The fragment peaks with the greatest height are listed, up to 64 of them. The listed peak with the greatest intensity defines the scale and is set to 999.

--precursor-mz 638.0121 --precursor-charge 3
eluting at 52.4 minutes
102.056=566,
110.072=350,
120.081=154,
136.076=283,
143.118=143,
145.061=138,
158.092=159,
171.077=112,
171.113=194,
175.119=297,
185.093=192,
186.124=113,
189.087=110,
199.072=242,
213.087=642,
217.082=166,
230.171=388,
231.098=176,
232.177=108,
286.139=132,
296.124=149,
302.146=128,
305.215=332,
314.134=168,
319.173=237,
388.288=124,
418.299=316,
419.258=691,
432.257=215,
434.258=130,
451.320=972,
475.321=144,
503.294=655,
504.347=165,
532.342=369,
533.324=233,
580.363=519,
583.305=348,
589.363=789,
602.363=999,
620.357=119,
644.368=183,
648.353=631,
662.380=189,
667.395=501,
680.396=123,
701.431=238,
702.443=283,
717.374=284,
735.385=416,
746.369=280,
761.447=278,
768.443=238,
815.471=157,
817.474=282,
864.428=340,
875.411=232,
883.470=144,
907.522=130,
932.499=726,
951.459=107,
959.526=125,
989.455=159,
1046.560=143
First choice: [TMTpro]-NIGLDDPDTSEK[TMTpro]
Confidence: very strong, 99%
Mods: a TMTpro tag on the N-terminus and a TMTpro tag on K12
Elemental formula: C69[13C]14H136N16[15N]4O30
Mass error: +3.3 ppm
Cleavages seen: 11 of 11
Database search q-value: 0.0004
Neutral mass: 1911.014 Da
Order not fixed by the main ion series: none
What each peak is: 102.056 -> E immonium; 286.139 -> internal GLD; 296.124 -> internal PDT-18; 305.215 -> whole tag; 314.134 -> internal PDT; 419.258 -> b1; 451.320 -> y1; 504.347 -> a2; 532.342 -> b2; 580.363 -> y2; 589.363 -> b3; 667.395 -> y3; 702.443 -> b4; 768.443 -> y4; 817.474 -> b5; 883.470 -> y5; 932.499 -> b6
Probably mixed in: [TMTpro]-IDDSESGSNVVALGSR, charge 3, m/z 637.33; its peaks: 175.119 -> y1; 319.173 -> y3; 432.257 -> y4; 503.294 -> y5; 533.324 -> b2; 602.363 -> y6; 648.353 -> b3; 701.431 -> y7; 735.385 -> b4; 815.471 -> y8; 864.428 -> b5; 951.459 -> b6; 959.526 -> y10; 1046.560 -> y11

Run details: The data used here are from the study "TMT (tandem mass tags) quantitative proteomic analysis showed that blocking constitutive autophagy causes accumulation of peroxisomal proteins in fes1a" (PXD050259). Sample: Arabidopsis thaliana. Conditions of this sample: material: seedlings; medium: MS solid medium. Enzyme: trypsin. Instrument and fragmentation method: Q Exactive HF, HCD.